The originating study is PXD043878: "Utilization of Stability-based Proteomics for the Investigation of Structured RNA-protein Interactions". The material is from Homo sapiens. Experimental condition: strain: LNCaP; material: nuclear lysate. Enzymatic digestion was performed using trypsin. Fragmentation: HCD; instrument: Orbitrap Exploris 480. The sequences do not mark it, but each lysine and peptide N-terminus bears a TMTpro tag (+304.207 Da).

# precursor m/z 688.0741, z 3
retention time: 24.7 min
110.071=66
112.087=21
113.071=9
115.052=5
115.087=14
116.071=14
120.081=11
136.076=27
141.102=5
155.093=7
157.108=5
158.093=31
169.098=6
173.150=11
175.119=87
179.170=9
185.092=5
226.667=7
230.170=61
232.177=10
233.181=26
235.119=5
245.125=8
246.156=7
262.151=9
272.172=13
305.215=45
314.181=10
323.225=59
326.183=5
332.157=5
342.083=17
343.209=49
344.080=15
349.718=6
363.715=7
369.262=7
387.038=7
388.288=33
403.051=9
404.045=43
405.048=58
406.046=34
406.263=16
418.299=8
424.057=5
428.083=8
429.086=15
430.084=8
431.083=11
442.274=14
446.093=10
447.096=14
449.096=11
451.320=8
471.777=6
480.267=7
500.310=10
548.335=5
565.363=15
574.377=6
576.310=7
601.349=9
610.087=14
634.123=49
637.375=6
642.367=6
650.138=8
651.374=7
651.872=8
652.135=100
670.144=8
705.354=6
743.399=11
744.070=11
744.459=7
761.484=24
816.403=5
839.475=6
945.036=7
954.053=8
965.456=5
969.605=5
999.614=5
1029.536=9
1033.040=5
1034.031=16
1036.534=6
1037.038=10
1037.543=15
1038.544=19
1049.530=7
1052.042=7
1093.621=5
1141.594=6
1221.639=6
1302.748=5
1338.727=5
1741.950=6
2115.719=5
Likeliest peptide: TMKGSSTPVKN
Est. probability: 0.90
Competing matches: none found
Elemental formula: C71[13C]21H159N17[15N]6O26S | Calculated monoisotopic mass: 2061.2074 Da | Precursor error: -3.4 ppm | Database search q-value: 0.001 | Protein: Dynactin subunit 6 (DCTN6, O00399) | Residues: 180-190 | Residues whose order the peaks leave open: M2-K3, G4-T7, P8-V9, K10-N11
Identified fragments: 565.363 y2 | 761.484 y4 | 1093.621 y8 | 406.263 b1 | 969.605 b3 | 651.374 b7^2+ | 548.335 y2-NH3 | 744.459 y4-NH3 | 642.367 b7-H2O^2+ | 305.215 cleaved tag | 651.872 b7^2+ M+1